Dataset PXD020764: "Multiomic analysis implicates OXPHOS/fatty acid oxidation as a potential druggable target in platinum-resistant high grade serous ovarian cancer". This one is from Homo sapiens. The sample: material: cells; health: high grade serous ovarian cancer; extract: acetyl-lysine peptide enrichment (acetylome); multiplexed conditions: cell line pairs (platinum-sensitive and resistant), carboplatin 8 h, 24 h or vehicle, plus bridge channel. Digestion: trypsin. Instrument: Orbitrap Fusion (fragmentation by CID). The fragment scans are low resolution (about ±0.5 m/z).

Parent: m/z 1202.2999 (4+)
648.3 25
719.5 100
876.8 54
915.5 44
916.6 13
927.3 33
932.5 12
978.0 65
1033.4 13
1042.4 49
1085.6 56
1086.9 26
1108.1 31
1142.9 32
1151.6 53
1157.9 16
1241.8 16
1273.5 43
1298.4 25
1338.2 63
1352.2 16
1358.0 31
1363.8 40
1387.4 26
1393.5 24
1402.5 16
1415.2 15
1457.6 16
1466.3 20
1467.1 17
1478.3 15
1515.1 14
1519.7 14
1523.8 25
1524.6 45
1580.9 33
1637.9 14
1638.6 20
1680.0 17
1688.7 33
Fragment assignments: 648.3 [b4 or y4], 719.5 [b5], 876.8 [y12++], 915.5 [b7], 916.6 [b7 isotope], 927.3 [y13++], 1042.4 [y15++], 1085.6 [b8], 1142.9 [b9], 1273.5 [y19++], 1298.4 [y31+++], 1358.0 [b33+++], 1466.3 [y22++], 1523.8 [y23++], 1637.9 [y25++], 1688.7 [y26++]
Proposed sequence: [TMT6plex]-DSESAPVK[Acetyl]GGTMTDLDEQEDESMETTGK[TMT6plex]DEDENSTGNK[TMT6plex]
Conf.: 90%
Could also be: none
Monoisotopic mass: 4805.1747 Da
Error: -0.9 ppm
Explained intensity: 49%
Bonds covered: 13 of 37
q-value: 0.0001
From protein: SWI/SNF complex subunit SMARCC2 (SMARCC2, Q8TAQ2)
Taxon: Homo sapiens
Observed mass: 4805.170 Da
Residues the ladder does not order: D1-A5, P6-V7, G10-M12, D14-L15, E17-E19, D20-M23, E24-T25, G27-N33, S34-K38